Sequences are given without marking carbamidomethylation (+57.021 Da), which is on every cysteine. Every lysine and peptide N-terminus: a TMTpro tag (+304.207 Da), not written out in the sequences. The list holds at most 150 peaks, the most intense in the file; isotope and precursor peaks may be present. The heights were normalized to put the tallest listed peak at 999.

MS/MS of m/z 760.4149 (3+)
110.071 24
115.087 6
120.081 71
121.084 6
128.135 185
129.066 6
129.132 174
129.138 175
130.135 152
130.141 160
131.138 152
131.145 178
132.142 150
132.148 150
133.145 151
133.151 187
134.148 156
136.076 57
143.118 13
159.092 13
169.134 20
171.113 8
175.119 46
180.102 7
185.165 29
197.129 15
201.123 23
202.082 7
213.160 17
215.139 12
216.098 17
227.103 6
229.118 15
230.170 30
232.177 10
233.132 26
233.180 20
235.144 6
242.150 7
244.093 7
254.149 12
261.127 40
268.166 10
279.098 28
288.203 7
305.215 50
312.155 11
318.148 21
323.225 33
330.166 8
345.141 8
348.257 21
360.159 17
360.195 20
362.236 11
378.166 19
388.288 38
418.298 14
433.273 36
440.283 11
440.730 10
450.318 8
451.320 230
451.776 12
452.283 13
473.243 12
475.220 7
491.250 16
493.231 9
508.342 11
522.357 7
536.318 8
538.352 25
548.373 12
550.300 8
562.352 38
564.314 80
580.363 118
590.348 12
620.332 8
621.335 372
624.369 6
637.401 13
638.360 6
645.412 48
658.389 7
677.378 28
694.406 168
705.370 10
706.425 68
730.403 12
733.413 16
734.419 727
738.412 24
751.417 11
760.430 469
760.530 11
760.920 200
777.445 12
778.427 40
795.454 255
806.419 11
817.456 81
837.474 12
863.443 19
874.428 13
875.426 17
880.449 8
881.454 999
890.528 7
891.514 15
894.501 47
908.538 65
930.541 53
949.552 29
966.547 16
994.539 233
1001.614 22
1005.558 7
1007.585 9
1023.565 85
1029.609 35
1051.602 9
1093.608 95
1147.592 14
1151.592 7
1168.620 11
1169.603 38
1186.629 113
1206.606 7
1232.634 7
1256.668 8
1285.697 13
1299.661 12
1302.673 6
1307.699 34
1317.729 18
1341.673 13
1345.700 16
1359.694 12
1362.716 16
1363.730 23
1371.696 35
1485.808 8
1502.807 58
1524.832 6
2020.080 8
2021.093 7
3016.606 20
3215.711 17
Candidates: {"GAMGIM[+15.9949]LVYDITNEK": "almost certain, 99%"}
Molecular formula: C88[13C]14H169N19[15N]4O30S2; Calculated mass: 2278.2198 Da; Mass error: +1.3 ppm; Explained intensity: 78%; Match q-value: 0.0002; Observed mass: 2278.223 Da
Peak annotations: 881.454 [b6], 734.419 [b5], 621.335 [b4], 795.454 [y4], 994.539 [b7], 451.320 [y1], 133.151 [reporter ion], 128.135 [reporter ion], 131.145 [reporter ion], 129.138 [reporter ion], 129.132 [reporter ion], 694.406 [y3], 130.141 [reporter ion], 134.148 [reporter ion], 130.135 [reporter ion], 131.138 [reporter ion], 133.145 [reporter ion], 132.142 [reporter ion], 132.148 [reporter ion], 580.363 [y2], 1186.629 [y7], 1093.608 [b8], 1023.565 [y6], 817.456 [b6-CH4SO], 564.314 [b3], 706.425 [a5], 908.538 [y5], 136.076 [imm(Y)], 930.541 [b7-CH4SO], 305.215 [cleaved tag], 778.427 [y4-NH3], 261.127 [internal IM[+15.9949]], 1169.603 [y7-NH3], 562.352 [y2-H2O], 433.273 [b2], 1371.696 [b10], 1029.609 [b8-CH4SO], 1307.699 [b10-CH4SO], 185.165 [internal LV-CO], 279.098 [internal YD], 677.378 [y3-NH3], 233.132 [internal IM[+15.9949]-CO], 201.123 [internal DI-CO], 318.148 [internal GIM[+15.9949]], 360.195 [internal M[+15.9949]LV], 863.443 [b6-H2O], 378.166 [internal VYD], 216.098 [internal TN], 213.160 [internal LV], 966.547 [a7], 491.250 [internal LVYD], 229.118 [internal DI], 197.129 [internal IT-H2O], 891.514 [y5-NH3], 143.118 [internal GI-CO], 1285.697 [y8], 777.445 [y4-H2O], 215.139 [internal IT], 362.236 [b1], 1168.620 [y7-H2O], 312.155 [internal DIT-H2O], 493.231 [internal YDIT], 345.141 [internal TNE], 330.166 [internal DIT], 536.318 [a3], 1256.668 [b9], 171.113 [internal GI], 244.093 [internal NE], 1005.558 [y6-H2O], 890.528 [y5-H2O]

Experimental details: The sample under study is from Rattus norvegicus. Experimental condition: material: hippocampus; time: aged (70 weeks old at start); tmt mix: ethanol gavage and water gavage rats; fraction: 8. Digested with trypsin. MS instrument: Q Exactive HF.